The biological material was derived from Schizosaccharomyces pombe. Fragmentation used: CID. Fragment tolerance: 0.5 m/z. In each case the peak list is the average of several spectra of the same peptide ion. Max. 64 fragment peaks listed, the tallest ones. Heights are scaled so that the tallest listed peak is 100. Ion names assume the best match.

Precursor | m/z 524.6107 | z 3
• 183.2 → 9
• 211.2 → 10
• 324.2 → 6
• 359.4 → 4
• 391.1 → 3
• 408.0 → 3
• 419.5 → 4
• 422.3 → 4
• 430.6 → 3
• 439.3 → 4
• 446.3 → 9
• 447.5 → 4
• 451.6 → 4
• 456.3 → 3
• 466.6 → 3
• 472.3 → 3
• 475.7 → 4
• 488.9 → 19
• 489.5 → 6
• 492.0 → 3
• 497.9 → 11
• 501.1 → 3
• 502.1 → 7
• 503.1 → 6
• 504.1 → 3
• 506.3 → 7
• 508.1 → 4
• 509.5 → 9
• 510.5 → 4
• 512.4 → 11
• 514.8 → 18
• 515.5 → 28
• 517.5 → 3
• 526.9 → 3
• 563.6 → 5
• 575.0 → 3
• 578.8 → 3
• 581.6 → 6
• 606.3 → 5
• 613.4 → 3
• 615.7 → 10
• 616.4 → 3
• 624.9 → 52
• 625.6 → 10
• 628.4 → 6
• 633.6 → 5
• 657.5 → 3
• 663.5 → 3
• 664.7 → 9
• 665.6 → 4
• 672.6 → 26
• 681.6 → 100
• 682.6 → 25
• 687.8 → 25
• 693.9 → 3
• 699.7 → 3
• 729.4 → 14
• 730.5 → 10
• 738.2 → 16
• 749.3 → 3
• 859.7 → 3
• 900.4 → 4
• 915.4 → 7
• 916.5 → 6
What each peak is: y3 +PSR at 359.4 | y4 +S at 446.3 | y7 +GPE at 729.4 | y9 +GE at 915.4 | y10^2 +H at 526.9 | y12^2 +PV at 624.9 | y13^2 +L at 681.6 | y14^2 +L at 738.2 | b2 +PL at 211.2 | b3 +L at 324.2 | b6 +PVH at 657.5 | b8^2 +GE at 422.3 | a2 at 183.2
Candidate: PLLPVHGEGPESPSR
Confidence: near certain, 99%
Modifications: none
Monoisotopic mass: 1570.8104 Da
Explained intensity: 39%
Cleavages seen: 8 of 14
From protein: Alkaline phosphatase (SPBC14F5.13c, O60109)